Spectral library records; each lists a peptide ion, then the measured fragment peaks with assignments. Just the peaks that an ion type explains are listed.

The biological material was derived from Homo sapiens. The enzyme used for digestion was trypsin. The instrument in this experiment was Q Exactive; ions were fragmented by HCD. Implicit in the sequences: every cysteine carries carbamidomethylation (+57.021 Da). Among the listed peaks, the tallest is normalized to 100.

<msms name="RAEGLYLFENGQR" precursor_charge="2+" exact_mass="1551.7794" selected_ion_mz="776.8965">
<m_z>112.087 120.081 136.075 157.108 158.092 175.119 211.118 329.191 357.187 457.212 474.241 510.265 527.290 603.283 662.358 673.328 690.354 733.327 750.351 767.891 768.383 786.409 803.441 863.439 933.474 950.509 1026.506 1051.552 1062.525 1079.554 1193.599 1196.604 1325.644 1350.680 1378.671 1396.686</m_z>
<i>7 19 9 6 10 41 6 11 17 9 34 6 6 14 8 8 19 8 13 12 100 8 28 12 6 15 12 16 8 21 9 24 8 10 8 19</i>
<assignment>"imm. R-17" "imm. F" "imm. Y" "y_1-18" "y_1-17" "y_1" "b_2-17" "a_3" "b_3" "y_4-17" "y_4" "b_5-17" "b_5" "y_5" "a_6" "b_6-17" "b_6" "y_6-17" "y_6" "prec-18^2" "prec-17^2" "b_7-17" "b_7" "y_7" "b_8-17" "b_8" "y_8" "a_9" "b_9-17" "b_9" "b_10" "y_10" "y_11" "a_12" "b_12" "y_12"</assignment>
</msms>
Confidence: confident, 99%

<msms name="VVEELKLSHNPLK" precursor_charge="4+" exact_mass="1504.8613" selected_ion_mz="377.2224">
<m_z>110.071 129.102 130.086 147.112 171.149 199.144 242.186 260.196 339.141 357.250 452.223 471.294 695.383 808.464</m_z>
<i>95 100 32 40 42 8 12 14 9 32 10 11 21 22</i>
<assignment>"imm. H" "y_1-18" "y_1-17" "y_1" "a_2" "b_2" "y_2-18" "y_2" "internal SHN" "y_3" "internal LSHN" "y_4" "y_6" "y_7"</assignment>
</msms>
Confidence: confident, 99%

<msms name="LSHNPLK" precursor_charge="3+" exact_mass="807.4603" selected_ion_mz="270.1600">
<m_z>60.045 70.066 84.081 86.097 87.056 110.071 129.102 130.086 147.112 179.128 183.149 197.103 207.087 211.145 212.103 224.113 225.098 252.108 260.196 304.678 321.131 325.187 339.141 348.195 357.249 436.196 471.293</m_z>
<i>4 21 22 100 5 13 20 21 19 3 4 4 2 2 2 1 24 4 4 4 2 2 10 3 4 2 2</i>
<assignment>"imm. S" "imm. P" "imm. K-17" "imm. L/I" "imm. N" "imm. H" "y_1-18" "y_1-17" "y_1" "y_3^2" "internal PL-28" "internal SH-28" "internal SH-18" "internal PL" "internal NP" "internal HN-28" "internal SH" "internal HN" "y_2" "y_5^2" "internal SHN-18" "internal NPL" "internal SHN" "y_6^2" "y_3" "internal SHNP" "y_4"</assignment>
</msms>
Confidence: confident, 99%

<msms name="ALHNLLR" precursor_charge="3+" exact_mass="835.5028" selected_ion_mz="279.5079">
<m_z>86.097 87.056 110.071 158.092 175.119 200.139 228.134 252.109 271.176 288.202 318.185 326.697 401.287 498.304 515.329</m_z>
<i>100 3 47 4 23 6 4 5 6 12 3 15 8 4 26</i>
<assignment>"imm. L/I" "imm. N" "imm. H" "y_1-17" "y_1" "internal NL-28" "internal NL" "internal HN" "y_2-17" "y_2" "y_5-17^2" "y_5^2" "y_3" "y_4-17" "y_4"</assignment>
</msms>
Confidence: confident, 99%

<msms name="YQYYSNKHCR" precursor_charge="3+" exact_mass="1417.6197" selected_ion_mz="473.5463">
<m_z>110.071 136.075 175.118 264.134 274.116 275.101 292.129 299.139 327.130 335.149 438.166 482.721 600.303 619.775 714.345 784.355 801.374 964.449</m_z>
<i>4 100 8 1 1 1 4 10 1 9 1 2 5 3 5 4 16 5</i>
<assignment>"imm. H" "imm. Y" "y_1" "a_2" "b_2-18" "b_2-17" "b_2" "internal YY-28" "internal YY" "y_2" "b_3-17" "y_7^2" "y_4" "y_9-17^2" "y_5" "y_6-17" "y_6" "y_7"</assignment>
</msms>
Confidence: confident, 99%